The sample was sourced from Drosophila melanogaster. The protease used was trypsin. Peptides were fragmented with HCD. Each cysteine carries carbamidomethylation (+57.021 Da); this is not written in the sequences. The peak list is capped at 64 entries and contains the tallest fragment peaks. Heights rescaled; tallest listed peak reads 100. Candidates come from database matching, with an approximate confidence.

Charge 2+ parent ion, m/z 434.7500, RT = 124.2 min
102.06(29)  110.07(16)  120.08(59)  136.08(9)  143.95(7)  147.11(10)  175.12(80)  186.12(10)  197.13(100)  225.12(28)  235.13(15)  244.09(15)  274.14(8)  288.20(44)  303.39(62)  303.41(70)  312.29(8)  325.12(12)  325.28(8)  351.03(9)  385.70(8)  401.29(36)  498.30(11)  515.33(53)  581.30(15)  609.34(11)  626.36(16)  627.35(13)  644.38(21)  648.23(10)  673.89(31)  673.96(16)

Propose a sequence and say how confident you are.
1. (-17.03)-QLENLLR	99%

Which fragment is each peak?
{"y1": 175.12, "y2": 288.20, "y3": 401.29, "y4": 515.33, "y5": 644.38, "b2": 225.12, "b5": 581.30, "y4-NH3": 498.30, "y5-H2O": 626.36, "y5-NH3": 627.35, "a2": 197.13, "EN internal": 244.09, "imm E": 102.06}

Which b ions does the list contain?
b2 and b5.

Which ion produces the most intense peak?
You are looking at a2 at m/z 197.13, which corresponds to the first 2 residues (QL), charge 1+, minus CO.